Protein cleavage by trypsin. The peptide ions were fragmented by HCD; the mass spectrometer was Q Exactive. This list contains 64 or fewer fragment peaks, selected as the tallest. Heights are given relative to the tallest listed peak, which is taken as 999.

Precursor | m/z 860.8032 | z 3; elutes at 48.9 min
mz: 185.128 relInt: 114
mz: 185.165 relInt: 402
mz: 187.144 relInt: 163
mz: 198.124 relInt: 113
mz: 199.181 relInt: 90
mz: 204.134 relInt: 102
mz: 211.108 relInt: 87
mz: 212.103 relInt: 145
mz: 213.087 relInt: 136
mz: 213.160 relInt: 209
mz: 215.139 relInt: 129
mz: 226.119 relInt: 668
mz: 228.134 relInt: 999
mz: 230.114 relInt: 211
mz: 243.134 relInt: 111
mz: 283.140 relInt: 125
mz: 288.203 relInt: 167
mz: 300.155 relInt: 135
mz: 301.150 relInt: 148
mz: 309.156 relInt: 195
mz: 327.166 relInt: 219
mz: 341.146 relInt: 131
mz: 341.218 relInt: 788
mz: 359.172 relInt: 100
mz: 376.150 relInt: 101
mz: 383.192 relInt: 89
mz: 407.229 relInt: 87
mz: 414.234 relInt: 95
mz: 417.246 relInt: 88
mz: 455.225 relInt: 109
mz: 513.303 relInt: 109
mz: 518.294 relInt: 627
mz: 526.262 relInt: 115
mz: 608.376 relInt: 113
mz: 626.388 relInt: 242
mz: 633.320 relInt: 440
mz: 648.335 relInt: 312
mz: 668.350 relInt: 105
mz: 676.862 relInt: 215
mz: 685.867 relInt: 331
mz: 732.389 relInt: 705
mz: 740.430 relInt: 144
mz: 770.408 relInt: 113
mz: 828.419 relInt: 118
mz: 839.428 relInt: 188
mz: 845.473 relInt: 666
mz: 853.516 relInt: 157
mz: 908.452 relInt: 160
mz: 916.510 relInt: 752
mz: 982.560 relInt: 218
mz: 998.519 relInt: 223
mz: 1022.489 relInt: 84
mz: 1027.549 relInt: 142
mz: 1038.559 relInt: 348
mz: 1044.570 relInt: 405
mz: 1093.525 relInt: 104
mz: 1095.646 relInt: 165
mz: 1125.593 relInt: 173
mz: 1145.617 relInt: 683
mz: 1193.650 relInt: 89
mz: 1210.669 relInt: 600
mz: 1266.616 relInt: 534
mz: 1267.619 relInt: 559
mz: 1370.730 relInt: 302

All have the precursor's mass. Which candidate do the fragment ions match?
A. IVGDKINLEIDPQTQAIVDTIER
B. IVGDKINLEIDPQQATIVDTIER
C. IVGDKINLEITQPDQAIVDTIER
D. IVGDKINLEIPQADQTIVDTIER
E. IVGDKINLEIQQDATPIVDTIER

The peptide is IVGDKINLEIDPQTQAIVDTIER (A). In terms of matched b and y ions, the counts are 18 for A, 16 for B, 14 for C, 12 for D and 12 for E.

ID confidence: 99%
Explained peaks: internal AI = 185.128, a2 = 185.165, internal TI-CO = 187.144, internal PQ-CO = 198.124, internal QT-H2O = 212.103, internal DP = 213.087, b2 = 213.160, internal TI = 215.139, internal PQ = 226.119, internal IN = 228.134, internal QT = 230.114, internal LE = 243.134, internal GDK = 301.150, internal PQT-H2O = 309.156, internal PQT = 327.166, internal DPQ = 341.146, internal INL = 341.218, y7-H2O++ = 414.234, y3 = 417.246, internal PQTQ = 455.225, b5 = 513.303, y4 = 518.294, internal PQTQA = 526.262, b6-H2O = 608.376, b6 = 626.388, y5 = 633.320, y12-H2O++ = 676.862, y12++ = 685.867, y6 = 732.389, b7 = 740.430, y7 = 845.473, b8 = 853.516, y8 = 916.510, b9 = 982.560, y9-NH3 = 1027.549, y9 = 1044.570, b10 = 1095.646, y10 = 1145.617, b11-NH3 = 1193.650, b11 = 1210.669, y12 = 1370.730